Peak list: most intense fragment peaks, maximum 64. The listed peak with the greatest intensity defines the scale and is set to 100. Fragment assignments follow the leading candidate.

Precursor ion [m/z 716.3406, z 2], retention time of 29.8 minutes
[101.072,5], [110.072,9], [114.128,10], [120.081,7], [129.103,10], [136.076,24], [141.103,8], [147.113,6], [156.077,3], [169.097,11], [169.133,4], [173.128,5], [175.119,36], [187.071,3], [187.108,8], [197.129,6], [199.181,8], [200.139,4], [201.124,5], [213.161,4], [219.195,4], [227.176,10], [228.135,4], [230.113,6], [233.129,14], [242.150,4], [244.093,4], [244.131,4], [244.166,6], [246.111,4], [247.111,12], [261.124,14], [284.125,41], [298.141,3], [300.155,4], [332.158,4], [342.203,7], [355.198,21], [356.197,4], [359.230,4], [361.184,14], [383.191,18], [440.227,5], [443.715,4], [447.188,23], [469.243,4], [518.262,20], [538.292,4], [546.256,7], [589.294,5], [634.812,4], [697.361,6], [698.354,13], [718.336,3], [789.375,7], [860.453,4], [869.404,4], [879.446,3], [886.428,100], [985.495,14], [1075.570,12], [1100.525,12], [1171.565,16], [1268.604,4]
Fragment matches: 175.119 (y1), 361.184 (y3), 589.294 (y5), 718.336 (y6), 789.375 (y7), 886.428 (y8), 443.715 (y8 2+), 985.495 (y9), 1100.525 (y10), 1171.565 (y11), 1268.604 (y12), 634.812 (y12 2+), 261.124 (b2), 332.158 (b3), 447.188 (b4), 546.256 (b5), 869.404 (y8-NH3), 233.129 (a2), 518.262 (a5), 141.103 (PA-CO internal), 169.097 (PA internal), 169.133 (VP-CO internal), 187.071 (AD internal), 197.129 (VP internal), 284.125 (PAD internal), 298.141 (PAE internal), 300.155 (IDA internal), 383.191 (PADV internal), 136.076 (immonium Y)
Sequences that fit: {"YPADVPAEIDADR": "99%"}
Modified residues: none | Calculated mass: 1430.6678 Da | Mass error: -0.8 ppm | Intensity explained: 65% | Order not fixed by the main ion series: I9-D10, A11-D12

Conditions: Proteins were proteolysed with trypsin. The instrument was Q Exactive.